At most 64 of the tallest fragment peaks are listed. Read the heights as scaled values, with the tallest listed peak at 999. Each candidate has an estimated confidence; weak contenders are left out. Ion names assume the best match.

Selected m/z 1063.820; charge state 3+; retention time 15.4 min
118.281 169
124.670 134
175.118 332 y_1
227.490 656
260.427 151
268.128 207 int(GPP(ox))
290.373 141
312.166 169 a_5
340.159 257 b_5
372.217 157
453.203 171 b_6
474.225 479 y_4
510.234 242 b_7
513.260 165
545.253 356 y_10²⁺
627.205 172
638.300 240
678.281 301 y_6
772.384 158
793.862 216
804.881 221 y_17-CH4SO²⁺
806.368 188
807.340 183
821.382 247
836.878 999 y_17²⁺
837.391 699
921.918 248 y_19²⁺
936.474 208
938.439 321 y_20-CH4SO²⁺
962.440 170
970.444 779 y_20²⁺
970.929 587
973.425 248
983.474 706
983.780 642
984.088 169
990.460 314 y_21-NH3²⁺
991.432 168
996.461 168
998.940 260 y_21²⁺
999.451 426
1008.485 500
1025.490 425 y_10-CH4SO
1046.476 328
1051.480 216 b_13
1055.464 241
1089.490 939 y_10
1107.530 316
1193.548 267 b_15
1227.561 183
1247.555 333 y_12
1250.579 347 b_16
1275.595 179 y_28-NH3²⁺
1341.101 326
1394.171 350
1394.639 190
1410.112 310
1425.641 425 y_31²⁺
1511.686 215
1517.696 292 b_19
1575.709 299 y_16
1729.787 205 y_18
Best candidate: GGAGPP(ox)GP(ox)EGGKGAAGPP(ox)GPP(ox)GSAGTP(ox)GLQGM(ox)P(ox)GER
Confidence: very low

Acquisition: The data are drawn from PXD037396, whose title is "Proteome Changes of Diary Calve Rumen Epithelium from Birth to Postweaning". Sample organism: Bos taurus. Rumen epithelium ground in liquid nitrogen, lysed in urea buffer, reduced, alkylated, acetone precipitated, trypsin digested and C18 desalted. Label-free nanoLC-MS/MS on a C18 column with a Q Exactive HF, data-dependent top-40 HCD. Recorded for this sample: strain: Holstein; material: rumen epithelium. Cleavage enzyme: trypsin. The peptide ions were fragmented by HCD; the mass spectrometer was Q Exactive HF.